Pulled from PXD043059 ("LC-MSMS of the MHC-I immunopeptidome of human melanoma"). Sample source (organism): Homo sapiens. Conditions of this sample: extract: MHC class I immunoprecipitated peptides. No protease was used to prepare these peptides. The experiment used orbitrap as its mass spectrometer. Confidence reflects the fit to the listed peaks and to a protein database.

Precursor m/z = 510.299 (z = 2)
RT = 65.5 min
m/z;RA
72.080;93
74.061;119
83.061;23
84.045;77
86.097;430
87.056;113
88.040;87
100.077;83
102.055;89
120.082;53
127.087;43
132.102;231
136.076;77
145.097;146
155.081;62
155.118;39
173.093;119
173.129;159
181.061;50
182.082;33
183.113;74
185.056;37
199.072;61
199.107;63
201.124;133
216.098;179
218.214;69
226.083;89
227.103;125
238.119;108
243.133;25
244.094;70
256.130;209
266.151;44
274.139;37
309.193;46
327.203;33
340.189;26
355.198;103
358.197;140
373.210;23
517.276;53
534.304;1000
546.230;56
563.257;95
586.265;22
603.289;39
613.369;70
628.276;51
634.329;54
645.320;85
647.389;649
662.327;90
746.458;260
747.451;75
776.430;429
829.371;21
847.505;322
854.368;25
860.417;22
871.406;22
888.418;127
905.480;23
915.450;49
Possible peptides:
1. ATTVIPRVY | 0.99
Chemical formula: C47H78N12O13
Calculated mass: 1018.5811 Da
Bond coverage: 5 of 8
From protein: Putative divalent cation/proton antiporter TMEM165 (TMEM165, Q9HC07)
Position in protein: 150-158
Taxon: Homo sapiens
Observed mass: 1018.583 Da
Residues the ladder does not order: A1-T2, P6-V8
Fragment matches: 182.082 y1, 534.304 y4, 647.389 y5, 746.458 y6, 847.505 y7, 173.093 b2, 274.139 b3, 373.210 b4, 517.276 y4-NH3, 155.081 b2-H2O, 256.130 b3-H2O, 355.198 b4-H2O, 145.097 a2, 173.129 int. TV-CO, 183.113 int. TV-H2O, 201.124 int. TV, 72.080 immonium V, 74.061 immonium T, 86.097 immonium L/I, 136.076 immonium Y